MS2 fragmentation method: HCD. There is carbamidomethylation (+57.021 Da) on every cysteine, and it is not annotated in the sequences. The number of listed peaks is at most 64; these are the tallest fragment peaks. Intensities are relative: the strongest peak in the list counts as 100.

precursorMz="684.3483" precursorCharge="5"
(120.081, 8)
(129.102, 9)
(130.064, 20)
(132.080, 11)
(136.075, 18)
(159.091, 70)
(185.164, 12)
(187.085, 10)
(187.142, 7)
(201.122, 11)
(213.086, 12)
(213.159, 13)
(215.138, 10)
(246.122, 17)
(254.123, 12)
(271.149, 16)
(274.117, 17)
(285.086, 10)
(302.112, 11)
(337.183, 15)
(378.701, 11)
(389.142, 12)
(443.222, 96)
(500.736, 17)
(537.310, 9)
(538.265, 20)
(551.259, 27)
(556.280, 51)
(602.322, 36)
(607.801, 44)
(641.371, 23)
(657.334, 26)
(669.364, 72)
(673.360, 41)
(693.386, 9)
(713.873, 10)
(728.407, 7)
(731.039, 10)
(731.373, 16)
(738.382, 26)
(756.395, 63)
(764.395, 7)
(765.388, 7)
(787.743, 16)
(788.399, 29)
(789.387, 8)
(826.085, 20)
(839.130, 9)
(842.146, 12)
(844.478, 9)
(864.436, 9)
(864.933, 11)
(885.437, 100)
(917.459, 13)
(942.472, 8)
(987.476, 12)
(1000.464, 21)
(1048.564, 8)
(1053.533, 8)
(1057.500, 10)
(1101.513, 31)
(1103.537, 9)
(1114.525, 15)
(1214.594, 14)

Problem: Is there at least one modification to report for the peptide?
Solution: No, nothing to report.

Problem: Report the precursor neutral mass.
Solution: By the relation M = (m/z − 1.00728) × 5, M is 3416.705 Da.

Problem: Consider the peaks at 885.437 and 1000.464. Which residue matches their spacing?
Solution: The distance between the peaks is 115.027, which fits the residue mass of aspartate (D), 115.027.

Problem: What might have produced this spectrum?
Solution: NRPTSISWDGLDSGKLYTLVLTDPDAPSRKD 0.99

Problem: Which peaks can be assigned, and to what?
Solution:
- 885.437: y8
- 443.222: y8^2
- 669.364: b6
- 159.091: Imm-W
- 756.395: b7
- 556.280: b5
- 607.801: y11^2
- 673.360: y6
- 602.322: y5
- 1101.513: y10
- 551.259: y10^2
- 738.382: b7-H2O
- 657.334: y12^2
- 641.371: a6
- 1000.464: y9
- 826.085: y23^3
- 538.265: b5-H2O
- 136.075: Imm-Y
- 246.122: internal SW-CO
- 500.736: y9^2
- 274.117: internal SW
- 271.149: b2
- 731.373: y20^3 M+1
- 787.743: y22^3
- 1114.525: b10
- 337.183: y6^2
- 1214.594: y11
- 213.159: internal LV
- 213.086: internal DP
- 389.142: internal SWD
- 185.164: internal LV-CO
- 987.476: b18-H2O^2
- 254.123: b2-NH3
- 201.122: internal SI
- 302.112: internal WD
- 378.701: b7^2
- 864.933: b16^2 M+1
- 713.873: y13^2
- 731.039: y20^3
- 1057.500: b9
- 215.138: internal TL
- 864.436: b16^2
- 942.472: b8
- 764.395: y14^2
- 187.142: internal TL-CO

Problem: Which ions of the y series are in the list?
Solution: y5, y6, y8, y9, y10, y11, y12, y13, y14, y20, y22 and y23.

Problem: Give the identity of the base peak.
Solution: The ion y8 accounts for m/z 885.437: the last 8 residues (PDAPSRKD), charge 1+.

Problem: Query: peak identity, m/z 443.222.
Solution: m/z: 443.222 | Ion: y8^2 | Description: the last 8 residues (PDAPSRKD), charge 2+